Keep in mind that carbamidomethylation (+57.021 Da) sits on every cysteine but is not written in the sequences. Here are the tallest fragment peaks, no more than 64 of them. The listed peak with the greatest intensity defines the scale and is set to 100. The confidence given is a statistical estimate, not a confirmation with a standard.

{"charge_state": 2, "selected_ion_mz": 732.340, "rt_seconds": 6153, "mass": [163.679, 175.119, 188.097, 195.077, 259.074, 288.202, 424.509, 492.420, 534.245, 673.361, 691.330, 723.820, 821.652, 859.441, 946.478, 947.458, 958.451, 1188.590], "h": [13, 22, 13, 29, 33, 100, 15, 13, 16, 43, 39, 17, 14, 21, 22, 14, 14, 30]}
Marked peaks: y2 at 288.202 | y6 at 673.361 | b2-17 at 259.074 | y8 at 946.478 | y1 at 175.119 | y7 at 859.441 | prec-17^2 at 723.820
Possible identities:
  QM[Oxidation]AGNSWGNVDIR 0.99
Modifications: oxidation on M2 | Calculated mass: 1462.6623 Da | Matched intensity: 55% | Bond coverage: 5 of 12 | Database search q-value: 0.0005 | Termini: one end was not made by the enzyme | Order taken from the database: Q1-N5, G8-D11

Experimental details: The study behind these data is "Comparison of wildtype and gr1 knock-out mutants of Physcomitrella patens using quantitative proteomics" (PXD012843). Organism: Physcomitrium patens. Sample conditions: material: protonema; treatment: low light; mixed genotypes: wild type background (plastid roGFP2 sensor line) and gr1 knockout. Peptides were generated by digestion with trypsin. Measured on Q Exactive (HCD).